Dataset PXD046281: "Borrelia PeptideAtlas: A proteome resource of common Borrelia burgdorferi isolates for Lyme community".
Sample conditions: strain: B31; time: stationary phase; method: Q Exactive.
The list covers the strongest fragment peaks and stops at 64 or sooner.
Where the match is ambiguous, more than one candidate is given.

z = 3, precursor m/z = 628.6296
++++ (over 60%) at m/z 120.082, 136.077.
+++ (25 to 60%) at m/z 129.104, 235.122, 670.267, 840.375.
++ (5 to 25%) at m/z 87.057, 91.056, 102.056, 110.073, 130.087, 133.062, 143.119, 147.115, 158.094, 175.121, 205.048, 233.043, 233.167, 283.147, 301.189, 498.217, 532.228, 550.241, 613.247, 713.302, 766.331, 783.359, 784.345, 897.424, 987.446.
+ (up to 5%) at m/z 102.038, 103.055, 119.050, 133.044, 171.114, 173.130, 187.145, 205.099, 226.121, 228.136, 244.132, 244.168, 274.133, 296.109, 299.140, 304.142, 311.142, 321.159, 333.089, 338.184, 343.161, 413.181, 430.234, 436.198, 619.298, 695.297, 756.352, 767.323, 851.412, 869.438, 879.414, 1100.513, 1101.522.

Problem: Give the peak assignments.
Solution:
175.121  y1+ +R
338.184  y2+ +Y
498.217  y3+ +C[Carbamidomethyl]
613.247  y4+ +D
670.267  y5+ +G
783.359  y6+ +L
840.375  y7+ +G
987.446  y8+ +F
235.122  b2+ +HP
436.198  b4+ +SN
550.241  b5+ +N
713.302  b6+ +Y
784.345  b7+ +A
897.424  b8+ +L
1101.522  b10+ +FG
158.094  y1-NH3+
321.159  y2-NH3+
304.142  b3-H2O+
532.228  b5-H2O+
695.297  b6-H2O+
766.331  b7-H2O+
767.323  b7-NH3+
879.414  b8-H2O+
756.352  a7+
869.438  a8+
143.119  GL-CO internal
171.114  GL internal
205.099  FG internal
228.136  GLG internal
299.140  PSN internal
333.089  GDC[Carbamidomethyl] internal
343.161  GLGD internal
413.181  PSNN internal
87.057  imm. N
110.073  imm. H
120.082  imm. F
133.044  imm. C(cam)
136.077  imm. Y

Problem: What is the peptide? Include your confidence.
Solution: HPSNNYALFGLGDC[Carbamidomethyl]YR
Reliability: firm, 99%
Other contenders: none close

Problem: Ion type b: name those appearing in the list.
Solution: b2, b4, b5, b6, b7, b8 and b10.